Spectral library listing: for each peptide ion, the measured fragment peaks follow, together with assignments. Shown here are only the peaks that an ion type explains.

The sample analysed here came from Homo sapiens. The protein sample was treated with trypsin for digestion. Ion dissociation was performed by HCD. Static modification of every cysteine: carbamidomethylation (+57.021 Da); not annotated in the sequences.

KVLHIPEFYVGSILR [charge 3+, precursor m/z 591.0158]
102.055  93 = imm. E
110.071  222 = imm. H
112.087  24 = imm. R-NH3
120.081  580 = imm. F
136.076  654 = imm. Y
158.092  28 = y1-NH3+
173.128  75 = internal SI-CO
175.119  331 = y1+
199.107  91 = internal PE-CO
199.180  65 = internal IL-CO
201.123  72 = internal SI
223.155  32 = internal LH-CO
226.119  32 = internal VGS-H2O
227.102  281 = internal PE
227.175  32 = internal IL
235.143  39 = internal YV-CO
244.129  35 = internal VGS
251.149  126 = internal LH
263.139  26 = internal YV
271.176  37 = y2-NH3+
283.144  34 = internal FY-CO
288.203  65 = y2+
311.138  40 = internal FY
341.255  36 = b3+
350.216  34 = internal VLH
364.233  137 = internal LHI
374.170  134 = internal PEF
409.247  43 = b7++
461.288  30 = b4-NH3+
478.311  92 = b4+
482.784  143 = b8++
488.322  138 = y4+
545.340  999 = y5+
564.312  114 = b9++
574.367  37 = b5-NH3+
644.407  501 = y6+
807.476  174 = y7+
817.487  31 = b7+
954.540  168 = y8+
964.555  151 = b8+
1083.563  37 = y9+
1127.607  78 = b9+
1180.628  70 = y10+
Confidence in the match: 99%

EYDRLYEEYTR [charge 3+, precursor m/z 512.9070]
102.055  233 = a1+
112.087  52 = imm. R-NH3
136.076  999 = imm. Y
158.092  82 = y1-NH3+
175.119  332 = y1+
231.097  41 = internal EE-CO
241.081  47 = internal EE-H2O
259.093  42 = internal EE
259.140  83 = y2-NH3+
265.118  125 = a2+
273.619  40 = b4-H2O++
275.101  34 = b2-H2O+
276.167  109 = y2+
293.113  33 = b2+
439.230  215 = y3+
546.230  536 = b4-H2O+
550.263  70 = y4-H2O+
564.235  29 = b4+
565.288  59 = y8++
568.272  232 = y4+
613.794  30 = y9-H2O++
614.286  26 = y9-NH3++
622.798  70 = y9++
659.314  245 = b5-H2O+
677.323  32 = b5+
679.303  117 = y5-H2O+
697.315  212 = y5+
704.329  40 = y10++
822.377  88 = b6-H2O+
860.375  55 = y6+
951.414  50 = b7-H2O+
Confidence in the match: 99%

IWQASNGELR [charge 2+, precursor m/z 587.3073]
159.092  153 = imm. W
175.120  73 = y1+
200.104  18 = internal QA
202.084  12 = internal SN
271.178  14 = y2-NH3+
272.177  321 = a2+
288.204  114 = y2+
300.172  284 = b2+
315.146  104 = internal WQ
329.663  12 = y6-NH3++
386.183  22 = internal WQA
428.231  65 = b3+
428.719  97 = y8-H2O++
437.726  17 = y8++
474.270  64 = y4+
499.269  15 = b4+
522.251  23 = y9-NH3++
530.763  21 = y9++
571.286  16 = y5-NH3+
658.320  26 = y6-NH3+
675.345  309 = y6+
728.373  25 = y7-H2O+
729.359  19 = y7-NH3+
746.382  732 = y7+
856.432  112 = y8-H2O+
857.416  266 = y8-NH3+
874.441  999 = y8+
1060.518  80 = y9+
Confidence in the match: 99%

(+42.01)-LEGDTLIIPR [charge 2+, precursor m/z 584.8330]
112.087  31 = imm. R-NH3
128.107  956 = a1+
158.093  41 = y1-NH3+
175.119  232 = y1+
183.149  33 = internal IP-CO
197.129  64 = internal TL-H2O
211.144  99 = internal IP
215.139  53 = internal TL
227.176  25 = internal LI
255.145  136 = y2-NH3+
257.150  283 = a2+
267.134  91 = b2-H2O+
272.172  247 = y2+
274.104  26 = internal GDT
285.145  107 = b2+
328.225  23 = internal TLI
342.166  47 = b3+
368.230  29 = y3-NH3+
385.256  219 = y3+
387.187  69 = internal GDTL
457.192  68 = b4+
498.340  246 = y4+
540.230  116 = b5-H2O+
558.242  88 = b5+
611.424  224 = y5+
653.314  23 = b6-H2O+
671.327  32 = b6+
694.466  18 = y6-H2O+
712.472  465 = y6+
784.414  18 = b7+
827.498  136 = y7+
866.514  60 = y8-H2O+
884.521  999 = y8+
995.555  94 = y9-H2O+
1013.564  429 = y9+
Confidence in the match: 99%

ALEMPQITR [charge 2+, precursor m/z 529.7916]
157.135  722 = a2+
175.120  88 = y1+
185.130  578 = b2+
187.145  16 = internal IT-CO
215.140  38 = internal IT
226.120  63 = internal PQ
233.097  54 = internal EM-CO
243.135  68 = internal LE
261.092  25 = internal EM
276.168  47 = y2+
286.178  18 = a3+
299.172  29 = y5-NH3++
307.687  291 = y5++
314.173  356 = b3+
339.205  24 = internal PQI
373.208  29 = y6++
389.252  50 = y3+
445.215  17 = b4+
517.313  35 = y4+
597.340  55 = y5-NH3+
614.366  999 = y5+
728.383  17 = y6-NH3+
745.407  327 = y6+
856.444  51 = y7-H2O+
874.451  508 = y7+
Confidence in the match: 99%